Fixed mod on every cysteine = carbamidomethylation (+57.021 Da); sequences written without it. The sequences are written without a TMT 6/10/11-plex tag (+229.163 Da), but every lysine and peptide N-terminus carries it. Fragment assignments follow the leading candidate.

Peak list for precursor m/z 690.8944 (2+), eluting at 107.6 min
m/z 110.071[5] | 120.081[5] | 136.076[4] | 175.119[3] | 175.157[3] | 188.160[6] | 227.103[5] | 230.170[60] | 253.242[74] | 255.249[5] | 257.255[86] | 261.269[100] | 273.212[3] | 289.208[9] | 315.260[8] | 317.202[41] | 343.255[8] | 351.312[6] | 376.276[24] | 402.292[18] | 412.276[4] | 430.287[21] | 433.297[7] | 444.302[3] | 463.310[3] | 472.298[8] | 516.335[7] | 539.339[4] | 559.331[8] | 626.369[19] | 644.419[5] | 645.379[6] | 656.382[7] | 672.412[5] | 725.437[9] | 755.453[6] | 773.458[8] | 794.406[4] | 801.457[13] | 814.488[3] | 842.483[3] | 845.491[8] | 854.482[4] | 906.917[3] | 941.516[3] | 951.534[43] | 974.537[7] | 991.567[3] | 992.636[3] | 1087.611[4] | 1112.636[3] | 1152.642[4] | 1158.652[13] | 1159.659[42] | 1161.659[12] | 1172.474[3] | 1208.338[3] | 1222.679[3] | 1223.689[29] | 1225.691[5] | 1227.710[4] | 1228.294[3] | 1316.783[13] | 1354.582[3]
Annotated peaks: 230.170: whole tag, 315.260: a1, 343.255: b1, 376.276: y1, 433.297: y2, 444.302: a2, 472.298: b2, 516.335: y3-CH4SO, 559.331: b3, 644.419: a4, 645.379: y4-CH4SO, 672.412: b4, 773.458: a5, 801.457: b5, 845.491: y6-CH4SO, 941.516: b7-CH4SO, 974.537: y7-CH4SO
Top candidate: LESLEM(ox)GK
Estimated confidence: 0.90
Elemental formula: C54[13C]8H107N11[15N]2O19S
Mass error: +0.5 ppm
Intensity explained: 22%
From protein: aldehyde dehydrogenase (NAD(+)) (MGAL_10B063889, A0A8B6H615)
Residues: 159-166
Precursor neutral mass: 1379.774 Da
Order not fixed by the main ion series: none
Likely interfering peptide: SIPEVSYK [z=2] - 430.287: b2, 539.339: y2, 626.369: y3, 656.382: b4, 725.437: y4, 755.453: b5, 842.483: b6, 854.482: y5, 951.534: y6

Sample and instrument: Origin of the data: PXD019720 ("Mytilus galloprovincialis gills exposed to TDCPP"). The sample was prepared from Mytilus galloprovincialis. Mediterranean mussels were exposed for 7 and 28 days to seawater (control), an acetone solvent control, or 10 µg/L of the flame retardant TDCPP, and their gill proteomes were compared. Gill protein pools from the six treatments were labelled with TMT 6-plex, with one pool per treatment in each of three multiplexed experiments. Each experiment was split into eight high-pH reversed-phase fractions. Sample conditions: run type: fraction series; material: gills; mixed conditions: control, solvent control (acetone) and TDCPP 10 µg/L at 7 and 28 days; extract: high pH reversed-phase peptide fraction; fraction: fraction 5. The digestion used trypsin. Instrument: LTQ Orbitrap Elite.